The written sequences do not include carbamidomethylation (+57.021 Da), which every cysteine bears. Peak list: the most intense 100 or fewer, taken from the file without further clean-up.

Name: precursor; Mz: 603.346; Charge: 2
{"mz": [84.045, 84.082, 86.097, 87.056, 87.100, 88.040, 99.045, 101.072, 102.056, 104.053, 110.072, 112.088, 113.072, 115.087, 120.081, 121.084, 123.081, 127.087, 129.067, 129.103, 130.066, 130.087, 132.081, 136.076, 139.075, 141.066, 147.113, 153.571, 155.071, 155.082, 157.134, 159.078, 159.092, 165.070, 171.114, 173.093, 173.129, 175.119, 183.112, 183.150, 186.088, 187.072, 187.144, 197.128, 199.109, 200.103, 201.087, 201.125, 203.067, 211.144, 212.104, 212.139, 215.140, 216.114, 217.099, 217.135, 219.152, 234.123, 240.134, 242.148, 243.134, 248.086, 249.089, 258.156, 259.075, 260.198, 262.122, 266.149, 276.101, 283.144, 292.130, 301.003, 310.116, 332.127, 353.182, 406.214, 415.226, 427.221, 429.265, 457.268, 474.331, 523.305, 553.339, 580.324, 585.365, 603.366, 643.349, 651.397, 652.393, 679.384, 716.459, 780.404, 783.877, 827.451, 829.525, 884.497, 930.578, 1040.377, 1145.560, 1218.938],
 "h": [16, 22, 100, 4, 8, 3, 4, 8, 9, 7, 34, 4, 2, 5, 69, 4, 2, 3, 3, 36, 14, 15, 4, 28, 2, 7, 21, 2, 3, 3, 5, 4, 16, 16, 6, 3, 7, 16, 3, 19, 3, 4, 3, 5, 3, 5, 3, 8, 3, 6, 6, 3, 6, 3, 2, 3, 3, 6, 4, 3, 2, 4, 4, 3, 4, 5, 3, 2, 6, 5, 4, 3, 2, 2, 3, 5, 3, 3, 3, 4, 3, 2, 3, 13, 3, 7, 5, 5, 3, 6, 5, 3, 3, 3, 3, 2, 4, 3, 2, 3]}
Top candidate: M(ox)QTLIETLLK
Reliability: almost certain
PTMs: oxidation on M1; Chemical formula: C53H96N12O17S; Monoisotopic mass: 1204.6737 Da; Intensity explained: 37%; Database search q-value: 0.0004; From protein: NADH-quinone oxidoreductase, subunits C and D (nuoCD, A0A0K2G8R0); Location: 1-10; Observed mass: 1204.677 Da; Residues the ladder does not order: M1-Q2, I5-E6, T7-L8
Marked peaks: 147.113 y1, 260.198 y2, 474.331 y4, 716.459 y6, 829.525 y7, 930.578 y8, 276.101 b2, 129.103 y1-H2O, 130.087 y1-NH3, 585.365 y5-H2O, 212.104 b2-CH4SO, 259.075 b2-NH3, 457.268 internal-TLIE, 84.045 immonium E-H2O, 84.082 immonium K-NH3, 86.097 immonium L/I, 101.072 immonium Q, 102.056 immonium E, 104.053 immonium M, 87.100 immonium L/I isotope

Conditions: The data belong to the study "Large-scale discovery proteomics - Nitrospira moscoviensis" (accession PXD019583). Sample species: Nitrospira moscoviensis. Sample details: strain: M-1; genome: NZ_CP011801.1; material: cells; medium: NOB mineral salts medium with nitrite; setting: membrane bioreactor, steady state; extract: membrane protein fraction (DDM solubilised). Enzymatic digestion was performed using trypsin. MS used: Q Exactive.